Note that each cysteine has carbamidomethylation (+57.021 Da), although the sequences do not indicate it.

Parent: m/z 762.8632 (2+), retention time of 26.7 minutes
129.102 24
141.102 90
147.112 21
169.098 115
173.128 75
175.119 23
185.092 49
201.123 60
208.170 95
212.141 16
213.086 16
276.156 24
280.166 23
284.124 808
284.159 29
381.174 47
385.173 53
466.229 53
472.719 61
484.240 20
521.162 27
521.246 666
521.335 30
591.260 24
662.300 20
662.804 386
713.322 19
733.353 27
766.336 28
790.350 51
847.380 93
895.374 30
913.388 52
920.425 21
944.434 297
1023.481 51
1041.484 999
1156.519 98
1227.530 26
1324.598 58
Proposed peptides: {"VTPADPPGGAAGEEEK": "99%"}
Elemental formula: C64H101N17O26 | Calculated mass: 1523.7104 Da | Precursor mass error: +1.0 ppm | Matched intensity: 91% | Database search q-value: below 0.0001 | From protein: DUF445 domain-containing protein (RAM_02160, A0A9R0U5V5) | Position in protein: 9-24 | Measured neutral mass: 1523.712 Da | Order taken from the database: P3-A4, G9-A10, G12-E14
Fragment ions: {"y1-18": 129.102, "internal PA-28": 141.102, "y1": 147.112, "internal PA": 169.098, "a2": 173.128, "internal DP-28": 185.092, "b2": 201.123, "internal DP": 213.086, "y2": 276.156, "b3-18": 280.166, "internal PAD": 284.124, "internal PADP": 381.174, "internal TPAD": 385.173, "b5-18": 466.229, "y10(2+)": 472.719, "b5": 484.240, "y11(2+)": 521.246, "y5": 591.260, "y6": 662.300, "y14(2+)": 662.804, "y15(2+)": 713.322, "y8": 790.350, "y9": 847.380, "y10": 944.434, "y11-18": 1023.481, "y11": 1041.484, "y12": 1156.519, "y14": 1324.598}

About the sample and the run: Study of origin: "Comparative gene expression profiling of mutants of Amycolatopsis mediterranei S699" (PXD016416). The sample was prepared from Amycolatopsis mediterranei S699. Sample details: material: cells. Proteins were digested with trypsin. Mass spectrometer used: Q Exactive.